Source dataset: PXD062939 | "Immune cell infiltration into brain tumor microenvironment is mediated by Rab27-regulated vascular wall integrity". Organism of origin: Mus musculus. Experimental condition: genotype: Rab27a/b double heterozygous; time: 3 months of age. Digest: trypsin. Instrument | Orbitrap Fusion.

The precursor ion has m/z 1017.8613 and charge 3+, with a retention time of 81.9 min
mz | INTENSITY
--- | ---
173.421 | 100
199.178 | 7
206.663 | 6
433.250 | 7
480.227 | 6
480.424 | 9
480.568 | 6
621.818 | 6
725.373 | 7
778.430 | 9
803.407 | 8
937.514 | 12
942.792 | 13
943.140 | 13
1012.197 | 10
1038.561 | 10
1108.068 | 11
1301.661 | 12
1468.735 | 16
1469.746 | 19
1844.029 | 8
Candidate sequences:
  LLSHC[+58.0055]LLVTLASHHPADFTPAVHASLDK: 0.60
Observed mass: 3050.562 Da
Marked peaks:
a2 199.178
b4-H2O 433.250
b6 725.373
y15++ 803.407
b8 937.514
p-NH3+++ 1012.197
b9 1038.561
y14 1468.735
y27++ 1469.746